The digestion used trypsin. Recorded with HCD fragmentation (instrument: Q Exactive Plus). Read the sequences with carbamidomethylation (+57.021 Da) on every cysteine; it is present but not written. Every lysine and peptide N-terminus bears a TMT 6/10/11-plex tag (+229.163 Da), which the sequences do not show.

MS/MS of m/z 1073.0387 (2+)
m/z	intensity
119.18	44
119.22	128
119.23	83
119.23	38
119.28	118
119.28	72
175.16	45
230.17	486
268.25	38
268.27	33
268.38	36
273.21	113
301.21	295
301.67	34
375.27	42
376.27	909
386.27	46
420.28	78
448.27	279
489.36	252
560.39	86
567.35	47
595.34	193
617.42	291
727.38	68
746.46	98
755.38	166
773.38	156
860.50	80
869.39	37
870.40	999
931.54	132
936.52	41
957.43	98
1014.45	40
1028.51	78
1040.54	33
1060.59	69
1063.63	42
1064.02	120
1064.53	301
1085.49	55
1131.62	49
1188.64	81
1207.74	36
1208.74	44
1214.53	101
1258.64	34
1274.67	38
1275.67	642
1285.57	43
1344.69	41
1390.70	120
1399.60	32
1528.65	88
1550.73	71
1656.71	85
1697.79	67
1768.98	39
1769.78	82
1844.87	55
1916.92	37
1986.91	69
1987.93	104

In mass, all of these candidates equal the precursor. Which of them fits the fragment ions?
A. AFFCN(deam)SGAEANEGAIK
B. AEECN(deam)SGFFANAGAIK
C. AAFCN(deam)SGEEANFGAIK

Answer: A
The number of matched b and y ions is 28 for A, 9 for B and 9 for C.

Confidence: 99%
Fragment annotation:
ion	m/z
b(5)	870.40
y(1)	376.27
y(11)	1275.67
cleaved tag	230.17
prec-NH3 2+	1064.53
b(1)	301.21
y(4)	617.42
b(2)	448.27
y(2)	489.36
b(3)	595.34
b(4)	755.38
y(7)	931.54
y(12)	1390.70
a(1)	273.21
b(9)	1214.53
b(6)	957.43
y(5)	746.46
b(12)	1528.65
y(3)	560.39
b(14)	1656.71
y(10)	1188.64
y(6)	860.50
a(2)	420.28
y(13)	1550.73
y(8)	1060.59
a(4)	727.38
y(14)	1697.79
b(8)	1085.49
y(15)	1844.87
y(9)	1131.62
a(3)	567.35
b(10)	1285.57
b(7)	1014.45
y(11)-NH3	1258.64
b(11)	1399.60